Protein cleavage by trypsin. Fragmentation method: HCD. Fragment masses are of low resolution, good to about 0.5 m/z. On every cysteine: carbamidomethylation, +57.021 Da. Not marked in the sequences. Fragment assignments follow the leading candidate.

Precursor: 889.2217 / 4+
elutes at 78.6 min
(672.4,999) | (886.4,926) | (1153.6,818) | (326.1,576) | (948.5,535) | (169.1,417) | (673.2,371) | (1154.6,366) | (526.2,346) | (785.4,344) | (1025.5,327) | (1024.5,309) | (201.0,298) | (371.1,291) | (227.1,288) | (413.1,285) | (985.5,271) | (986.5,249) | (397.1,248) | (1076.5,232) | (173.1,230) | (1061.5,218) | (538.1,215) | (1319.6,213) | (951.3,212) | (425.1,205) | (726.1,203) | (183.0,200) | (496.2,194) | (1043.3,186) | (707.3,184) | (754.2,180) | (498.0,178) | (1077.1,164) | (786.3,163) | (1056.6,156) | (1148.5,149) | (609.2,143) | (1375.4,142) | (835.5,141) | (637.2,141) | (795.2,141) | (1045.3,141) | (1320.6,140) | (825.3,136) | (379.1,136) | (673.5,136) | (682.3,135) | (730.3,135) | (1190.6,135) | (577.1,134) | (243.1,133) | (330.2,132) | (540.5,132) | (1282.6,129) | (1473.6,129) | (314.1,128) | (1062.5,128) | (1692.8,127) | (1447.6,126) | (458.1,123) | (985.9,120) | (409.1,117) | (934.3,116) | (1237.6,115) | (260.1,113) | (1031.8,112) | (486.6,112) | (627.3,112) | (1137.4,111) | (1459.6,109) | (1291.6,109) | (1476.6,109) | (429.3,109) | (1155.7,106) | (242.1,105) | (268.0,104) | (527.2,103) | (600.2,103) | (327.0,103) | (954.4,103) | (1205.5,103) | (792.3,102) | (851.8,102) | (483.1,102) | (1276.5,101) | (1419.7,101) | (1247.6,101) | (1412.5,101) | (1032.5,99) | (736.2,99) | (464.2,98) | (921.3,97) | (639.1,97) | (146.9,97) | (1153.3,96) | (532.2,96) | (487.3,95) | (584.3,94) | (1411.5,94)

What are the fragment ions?
y1+ +K (146.9), y2+ +L (260.1), y6+ (672.4), y7+ +L (785.4), y8+ +T (886.4), y9+ +V (985.5), y10+ +A (1056.6), y11+ +P (1153.6), y12+ +E (1282.6), y17++ (948.5), b2+ +EA (201.0), b3+ +E (330.2), b7+ (754.2), b8+ +A (825.3), b9+ +E (954.4), y2-H2O+ (242.1), y2-NH3+ (243.1), b2-H2O+ (183.0), b4-H2O+ (409.1), b5-H2O+ (538.1), b6-H2O+ (637.2), a2+ (173.1), y7+ isotope (786.3), y11+ isotope (1154.6)

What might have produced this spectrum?
EAEPEVVAEGAPGRPVAELQLEEPAVTLPSEVLK [0.99]

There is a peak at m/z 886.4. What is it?
The ion y8+ accounts for m/z 886.4: the last 8 residues (TLPSEVLK), charge 1+.

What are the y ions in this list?
y1, y2, y6, y7, y8, y9, y10, y11, y12 and y17.

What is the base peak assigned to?
It is y6+ at m/z 672.4: the last 6 residues (PSEVLK), charge 1+.

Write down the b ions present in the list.
b2, b3, b7, b8 and b9.